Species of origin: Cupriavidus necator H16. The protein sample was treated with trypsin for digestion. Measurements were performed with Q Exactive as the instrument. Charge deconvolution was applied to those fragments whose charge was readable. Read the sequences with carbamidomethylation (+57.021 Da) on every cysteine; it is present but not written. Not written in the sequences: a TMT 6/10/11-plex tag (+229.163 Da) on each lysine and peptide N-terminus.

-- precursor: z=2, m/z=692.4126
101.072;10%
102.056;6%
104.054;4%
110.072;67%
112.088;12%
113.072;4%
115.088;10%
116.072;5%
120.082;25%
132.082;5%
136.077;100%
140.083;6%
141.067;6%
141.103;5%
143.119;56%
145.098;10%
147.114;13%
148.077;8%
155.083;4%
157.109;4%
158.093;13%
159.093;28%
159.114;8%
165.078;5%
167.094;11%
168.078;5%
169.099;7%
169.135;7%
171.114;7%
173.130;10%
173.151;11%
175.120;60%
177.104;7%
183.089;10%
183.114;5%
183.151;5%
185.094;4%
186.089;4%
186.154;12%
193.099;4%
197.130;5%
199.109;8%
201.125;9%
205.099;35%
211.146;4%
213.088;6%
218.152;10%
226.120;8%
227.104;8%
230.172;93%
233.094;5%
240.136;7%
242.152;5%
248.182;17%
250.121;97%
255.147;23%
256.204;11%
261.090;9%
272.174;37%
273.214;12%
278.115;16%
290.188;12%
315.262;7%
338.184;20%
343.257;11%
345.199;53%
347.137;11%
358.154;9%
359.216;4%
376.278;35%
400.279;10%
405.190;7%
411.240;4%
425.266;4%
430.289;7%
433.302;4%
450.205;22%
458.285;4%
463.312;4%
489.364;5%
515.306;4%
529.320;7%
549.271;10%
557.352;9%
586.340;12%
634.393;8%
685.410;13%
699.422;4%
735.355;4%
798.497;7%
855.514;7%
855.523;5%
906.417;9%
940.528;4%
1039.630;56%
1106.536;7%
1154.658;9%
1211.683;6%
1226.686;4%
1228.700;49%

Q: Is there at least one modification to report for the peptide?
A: Yes. Modification entry: deamidation on N1.

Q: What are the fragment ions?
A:
m/z 175.120: y1 +R
m/z 272.174: y2 +P
m/z 699.422: y7
m/z 1039.630: y11
m/z 345.199: b1 +N(+0.98)
m/z 515.306: b3 +GL
m/z 586.340: b4 +A
m/z 685.410: b5 +V
m/z 798.497: b6 +I
m/z 855.514: b7 +G
m/z 157.109: y1-H2O
m/z 158.093: y1-NH3
m/z 255.147: y2-NH3
m/z 242.152: int GLA
m/z 112.088: immonium R-NH3
m/z 230.172: whole tag

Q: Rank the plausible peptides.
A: N(+0.98)GLAVIGVSAPR
Probability correct: 0.99

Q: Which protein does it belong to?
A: Arginine--tRNA ligase (argS, Q0KFB0), residues 582 to 593.

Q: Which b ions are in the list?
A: b1, b3, b4, b5, b6 and b7.